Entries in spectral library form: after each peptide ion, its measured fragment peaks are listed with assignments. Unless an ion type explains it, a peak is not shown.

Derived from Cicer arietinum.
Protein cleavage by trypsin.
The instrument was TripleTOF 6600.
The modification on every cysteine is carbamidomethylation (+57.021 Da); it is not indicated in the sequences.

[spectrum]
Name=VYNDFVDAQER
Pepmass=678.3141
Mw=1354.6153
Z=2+
|m/z|intensity|Ion|
|:-:|:-:|:-:|
|136.074|38|Imm-Y|
|235.143|65|a2|
|263.142|15|b2|
|377.186|11|b3|
|393.143|23|YND internal|
|432.226|8|y3|
|503.256|39|y4|
|618.283|49|y5|
|669.802|8|p-NH3(2+)|
|717.349|38|y6|
|864.421|72|y7|
|979.457|42|y8|
|1076.479|8|y9-NH3|
|1093.487|100|y9|
Match confidence: 99%